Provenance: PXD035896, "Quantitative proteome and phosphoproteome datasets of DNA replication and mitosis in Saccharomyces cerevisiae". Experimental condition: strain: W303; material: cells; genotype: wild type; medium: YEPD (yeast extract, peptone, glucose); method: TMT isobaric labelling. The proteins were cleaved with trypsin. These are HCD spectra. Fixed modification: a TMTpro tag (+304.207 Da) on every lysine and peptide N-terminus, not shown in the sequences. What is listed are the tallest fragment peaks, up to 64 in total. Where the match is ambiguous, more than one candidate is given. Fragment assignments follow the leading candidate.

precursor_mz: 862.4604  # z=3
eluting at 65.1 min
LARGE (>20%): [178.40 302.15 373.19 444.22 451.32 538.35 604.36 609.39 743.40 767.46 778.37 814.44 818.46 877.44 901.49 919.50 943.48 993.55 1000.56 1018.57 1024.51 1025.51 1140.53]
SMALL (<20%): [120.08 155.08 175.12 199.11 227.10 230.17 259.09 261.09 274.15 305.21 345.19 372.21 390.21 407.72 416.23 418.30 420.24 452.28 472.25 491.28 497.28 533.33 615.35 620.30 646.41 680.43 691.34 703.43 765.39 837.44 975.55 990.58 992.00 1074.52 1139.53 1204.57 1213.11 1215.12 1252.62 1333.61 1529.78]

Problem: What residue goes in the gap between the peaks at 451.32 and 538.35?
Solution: A residue mass of 87.03, that of serine (S), matches the observed gap of 87.03.

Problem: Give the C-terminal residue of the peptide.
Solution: Lysine, symbol K.

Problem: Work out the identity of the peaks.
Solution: 451.32 is y1, 538.35 is y2, 609.39 is y3, 680.43 is y4, 767.46 is y5, 993.55 is y7, 497.28 is y7²⁺, 418.30 is b1, 533.33 is b2, 646.41 is b3, 703.43 is b4, 818.46 is b5, 919.50 is b6, 1018.57 is b7, 975.55 is y7-H2O, 901.49 is b6-H2O, 1000.56 is b7-H2O, 990.58 is a7, 155.08 is internal-PG, 199.11 is internal-PE-CO, 227.10 is internal-PE, 302.15 is internal-PGF, 373.19 is internal-PGFA, 444.22 is internal-PGFAA, 120.08 is imm(F), 305.21 is tag ion

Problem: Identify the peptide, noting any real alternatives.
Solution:
#1 IDLGDTVPGFAAMPESAASK, probability 0.99

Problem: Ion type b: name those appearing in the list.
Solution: b1, b2, b3, b4, b5, b6 and b7.

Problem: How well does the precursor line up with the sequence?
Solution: The m/z should be 862.4641 in theory, so the error is -4.3 ppm.